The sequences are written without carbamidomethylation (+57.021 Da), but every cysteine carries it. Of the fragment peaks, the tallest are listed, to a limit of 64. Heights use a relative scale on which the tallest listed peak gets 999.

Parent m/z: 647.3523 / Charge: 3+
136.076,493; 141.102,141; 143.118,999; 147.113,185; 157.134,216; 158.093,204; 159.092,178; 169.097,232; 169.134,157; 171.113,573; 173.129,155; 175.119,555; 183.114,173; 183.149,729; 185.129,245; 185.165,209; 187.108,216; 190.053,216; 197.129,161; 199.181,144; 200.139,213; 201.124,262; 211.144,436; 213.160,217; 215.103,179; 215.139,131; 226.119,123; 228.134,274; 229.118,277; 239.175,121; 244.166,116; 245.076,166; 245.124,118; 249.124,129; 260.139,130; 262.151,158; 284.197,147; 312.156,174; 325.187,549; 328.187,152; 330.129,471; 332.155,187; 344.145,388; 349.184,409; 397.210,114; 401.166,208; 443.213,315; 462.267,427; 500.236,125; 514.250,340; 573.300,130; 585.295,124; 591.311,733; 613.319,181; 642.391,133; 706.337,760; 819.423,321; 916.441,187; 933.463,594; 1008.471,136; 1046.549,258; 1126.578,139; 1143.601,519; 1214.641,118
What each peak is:
| m/z | ion |
|---|---|
| 141.102 | int(AP-CO) |
| 143.118 | a2+ |
| 157.134 | int(LA-CO) |
| 158.093 | y1-NH3+ |
| 169.097 | int(AP) |
| 171.113 | b2+ |
| 173.129 | int(IS-CO) |
| 175.119 | y1+ |
| 183.114 | int(IS-H2O) |
| 183.149 | int(PL-CO) |
| 185.129 | int(LA) |
| 185.165 | int(VI-CO) |
| 187.108 | int(DV-CO) |
| 200.139 | int(LN-CO) |
| 201.124 | int(IS) |
| 211.144 | int(PL) |
| 213.160 | int(VI) |
| 215.103 | int(DV) |
| 228.134 | int(LN) |
| 229.118 | int(ID) |
| 245.076 | int(DE) |
| 245.124 | y2-NH3+ |
| 262.151 | y2+ |
| 284.197 | b3+ |
| 325.187 | int(PLN) |
| 328.187 | int(VID) |
| 330.129 | int(DDV) |
| 332.155 | y3-NH3+ |
| 344.145 | int(IDD) |
| 349.184 | y3+ |
| 443.213 | int(VIDD) |
| 462.267 | y4+ |
| 514.250 | b5+ |
| 573.300 | y5-H2O+ |
| 591.311 | y5+ |
| 613.319 | b6+ |
| 706.337 | y6+ |
| 819.423 | y7+ |
| 916.441 | y8-NH3+ |
| 933.463 | y8+ |
| 1046.549 | y9+ |
| 1126.578 | y10-NH3+ |
| 1143.601 | y10+ |
| 1214.641 | y11+ |
Plausible peptides:
1. AVIDDVLAPLNLDEISSR [0.99]
Molecular formula: C84H142N22O30 | Explained intensity: 81% | Bond coverage: 15 of 17

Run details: The protease used was trypsin. Dissociation method: HCD.